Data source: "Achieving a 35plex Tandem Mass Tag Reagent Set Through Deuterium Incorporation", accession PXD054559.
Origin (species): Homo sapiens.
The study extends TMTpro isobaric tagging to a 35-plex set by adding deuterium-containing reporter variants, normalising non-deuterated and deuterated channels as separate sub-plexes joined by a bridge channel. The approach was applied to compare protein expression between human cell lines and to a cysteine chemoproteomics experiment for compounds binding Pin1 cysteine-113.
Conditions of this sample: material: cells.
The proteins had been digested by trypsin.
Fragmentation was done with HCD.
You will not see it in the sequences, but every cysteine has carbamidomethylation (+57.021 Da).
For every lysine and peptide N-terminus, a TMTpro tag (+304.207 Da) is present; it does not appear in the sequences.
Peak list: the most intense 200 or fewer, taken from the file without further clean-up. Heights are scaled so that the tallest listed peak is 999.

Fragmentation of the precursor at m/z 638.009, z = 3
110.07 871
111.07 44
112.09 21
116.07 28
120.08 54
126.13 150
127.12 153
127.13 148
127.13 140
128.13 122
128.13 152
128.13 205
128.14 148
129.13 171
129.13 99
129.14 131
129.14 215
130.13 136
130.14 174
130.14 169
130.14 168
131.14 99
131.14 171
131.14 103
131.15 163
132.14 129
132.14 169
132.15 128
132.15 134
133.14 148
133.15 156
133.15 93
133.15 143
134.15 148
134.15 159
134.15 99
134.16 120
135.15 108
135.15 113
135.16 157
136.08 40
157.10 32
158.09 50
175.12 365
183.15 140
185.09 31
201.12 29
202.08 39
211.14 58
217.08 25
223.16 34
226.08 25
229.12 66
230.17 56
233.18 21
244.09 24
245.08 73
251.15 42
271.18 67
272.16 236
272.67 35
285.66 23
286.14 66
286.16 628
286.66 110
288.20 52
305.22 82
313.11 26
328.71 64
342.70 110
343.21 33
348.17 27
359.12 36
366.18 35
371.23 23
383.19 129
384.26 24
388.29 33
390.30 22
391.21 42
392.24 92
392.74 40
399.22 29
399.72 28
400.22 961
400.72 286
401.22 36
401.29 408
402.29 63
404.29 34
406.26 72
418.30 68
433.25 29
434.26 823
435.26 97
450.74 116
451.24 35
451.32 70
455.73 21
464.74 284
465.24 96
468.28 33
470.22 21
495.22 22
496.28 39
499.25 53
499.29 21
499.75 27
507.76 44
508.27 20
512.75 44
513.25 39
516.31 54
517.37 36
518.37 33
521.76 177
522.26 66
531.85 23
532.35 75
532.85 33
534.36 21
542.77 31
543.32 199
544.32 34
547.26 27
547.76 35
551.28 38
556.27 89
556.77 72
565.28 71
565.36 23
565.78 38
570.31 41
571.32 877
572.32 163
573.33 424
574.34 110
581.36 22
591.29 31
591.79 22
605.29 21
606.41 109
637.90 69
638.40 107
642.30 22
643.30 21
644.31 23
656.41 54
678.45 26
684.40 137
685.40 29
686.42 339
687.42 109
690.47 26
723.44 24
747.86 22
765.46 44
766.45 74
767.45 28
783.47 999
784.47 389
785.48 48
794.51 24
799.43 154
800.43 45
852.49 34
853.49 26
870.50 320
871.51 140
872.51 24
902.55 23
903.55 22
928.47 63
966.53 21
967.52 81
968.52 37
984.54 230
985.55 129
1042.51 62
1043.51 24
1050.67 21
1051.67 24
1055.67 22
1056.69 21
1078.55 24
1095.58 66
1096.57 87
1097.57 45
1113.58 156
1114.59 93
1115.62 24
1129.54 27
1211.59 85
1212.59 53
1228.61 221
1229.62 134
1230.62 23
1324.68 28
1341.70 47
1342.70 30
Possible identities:
#1 EHLDENSPLGDLLR (prob. 0.99)
Modifications: only the fixed ones
Calculated mass: 1911.0022 Da
Cleavages seen: 13 of 13
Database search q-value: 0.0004
Protein match: 1-phosphatidylinositol 4,5-bisphosphate phosphodiesterase gamma-1 (PLCG1, P19174)
Species: Homo sapiens
Neutral mass: 1911.005 Da
Stretches of unproven order: none
Marked peaks: 783.47 -> y7 | 400.22 -> b4++ | 571.32 -> b2 | 110.07 -> immonium H | 434.26 -> b1 | 286.16 -> b2++ | 573.33 -> y5 | 401.29 -> y3 | 784.47 -> y7 isotope | 175.12 -> y1 | 686.42 -> y6 | 870.50 -> y8 | 400.72 -> b4++ isotope | 464.74 -> b5++ | 984.54 -> y9 | 1228.61 -> y11 | 129.14 -> tag reporter | 128.13 -> tag reporter | 543.32 -> a2 | 521.76 -> b6++ | 130.14 -> tag reporter | 131.14 -> tag reporter | 129.13 -> tag reporter | 132.14 -> tag reporter | 130.14 -> tag reporter | 130.14 -> tag reporter | 572.32 -> b2 isotope | 131.15 -> tag reporter | 134.15 -> tag reporter | 135.16 -> tag reporter | 1113.58 -> y10 | 133.15 -> tag reporter | 799.43 -> b4 | 127.12 -> tag reporter | 128.13 -> tag reporter | 126.13 -> tag reporter | 127.13 -> tag reporter | 128.14 -> tag reporter | 134.15 -> tag reporter | 133.14 -> tag reporter | 133.15 -> tag reporter | 183.15 -> int PL-CO | 871.51 -> y8 isotope | 127.13 -> tag reporter | 684.40 -> b3 | 130.13 -> tag reporter | 1229.62 -> y11 isotope | 132.15 -> tag reporter | 129.14 -> tag reporter | 132.14 -> tag reporter | 383.19 -> int PLGD | 985.55 -> y9 isotope | 132.15 -> tag reporter | 128.13 -> tag reporter | 134.16 -> tag reporter | 135.15 -> tag reporter | 342.70 -> b3++ | 574.34 -> y5 isotope | 286.66 -> b2++ isotope | 687.42 -> y6 isotope | 135.15 -> tag reporter | 131.14 -> tag reporter | 134.15 -> tag reporter | 129.13 -> tag reporter | 131.14 -> tag reporter | 435.26 -> b1 isotope | 465.24 -> b5++ isotope | 1114.59 -> y10 isotope | 133.15 -> tag reporter | 392.24 -> y7++ | 556.27 -> b7-H2O++ | 1096.57 -> y10-NH3 | 1211.59 -> y11-NH3 | 305.22 -> whole tag | 967.52 -> y9-NH3 | 766.45 -> y7-NH3 | 245.08 -> int DE | 556.77 -> b7-H2O++ isotope | 406.26 -> a1 | 565.28 -> b7++ | 271.18 -> y2-NH3 | 522.26 -> b6++ isotope | 286.14 -> int LGD | 229.12 -> int LD | 1095.58 -> y10-H2O | 928.47 -> b5 | 402.29 -> y3 isotope | 1042.51 -> b6 | 211.14 -> int PL | 516.31 -> y4 | 656.41 -> a3 | 1212.59 -> y11-NH3 isotope | 288.20 -> y2 | 158.09 -> y1-NH3 | 785.48 -> y7 2nd isotope | 1341.70 -> y12 | 1097.57 -> y10-NH3 isotope | 800.43 -> b4 isotope | 111.07 -> immonium H isotope | 765.46 -> y7-H2O | 512.75 -> b6-H2O++ | 251.15 -> int HL | 391.21 -> b4-H2O++ | 392.74 -> y7++ isotope | 496.28 -> int PLGDL | 202.08 -> int NS | 565.78 -> b7++ isotope | 968.52 -> y9-NH3 isotope | 359.12 -> int DEN | 401.22 -> b4++ 2nd isotope | 366.18 -> int HLD | 852.49 -> y8-H2O | 223.16 -> int HL-CO | 544.32 -> a2 isotope | 343.21 -> b3++ isotope | 157.10 -> int SP-CO | 185.09 -> int SP | 1342.70 -> y12 isotope | 201.12 -> int LD-CO | 399.22 -> int LGDL | 685.40 -> b3 isotope | 767.45 -> y7-NH3 isotope | 1324.68 -> y12-NH3 | 1129.54 -> b7 | 853.49 -> y8-H2O isotope | 226.08 -> int EN-H2O | 217.08 -> int DE-CO | 244.09 -> int EN | 1043.51 -> b6 isotope | 384.26 -> y3-NH3 | 872.51 -> y8 2nd isotope | 1230.62 -> y11 2nd isotope | 495.22 -> int HLDE | 747.86 -> b11-NH3++ | 499.29 -> y4-NH3 | 112.09 -> immonium R-NH3 | 605.29 -> b8-NH3++ | 455.73 -> b5-H2O++ | 966.53 -> y9-H2O